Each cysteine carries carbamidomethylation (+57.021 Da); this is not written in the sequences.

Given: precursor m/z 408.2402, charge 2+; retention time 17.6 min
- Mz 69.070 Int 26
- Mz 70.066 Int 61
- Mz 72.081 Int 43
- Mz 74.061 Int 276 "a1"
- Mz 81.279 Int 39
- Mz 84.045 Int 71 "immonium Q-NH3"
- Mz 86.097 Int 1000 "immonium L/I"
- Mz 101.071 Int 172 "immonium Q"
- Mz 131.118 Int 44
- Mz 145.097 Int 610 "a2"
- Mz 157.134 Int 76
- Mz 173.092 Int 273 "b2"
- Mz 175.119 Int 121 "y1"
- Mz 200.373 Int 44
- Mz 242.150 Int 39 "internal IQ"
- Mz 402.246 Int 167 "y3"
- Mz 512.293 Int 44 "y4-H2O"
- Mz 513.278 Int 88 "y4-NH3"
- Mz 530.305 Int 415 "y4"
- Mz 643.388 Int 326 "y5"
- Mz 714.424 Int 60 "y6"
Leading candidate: TAIQNLR
P(correct): 0.50
Competing matches: TALQNLR, probability 0.50
Observed mass: 814.466 Da

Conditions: Biological source: Homo sapiens. Quantitative label-free proteomics of neutrophil extracellular trap (NET) proteins released by ultra-pure neutrophils stimulated with PMA (NOX2-dependent) or the calcium ionophore A23187 (NOX2-independent) for 4 h. These runs hold NETs from three healthy donors, each stimulated with both agonists; the wider study also compares rheumatoid arthritis and lupus neutrophils. The sample: material: neutrophil extracellular trap proteins (nuclease-released); treatment: PMA (phorbol 12-myristate 13-acetate); dose: 50 nM; time: 4 h stimulation; medium: RPMI 1640 with 2% human AB serum. The peptides result from digestion with trypsin. Instrument = Q Exactive.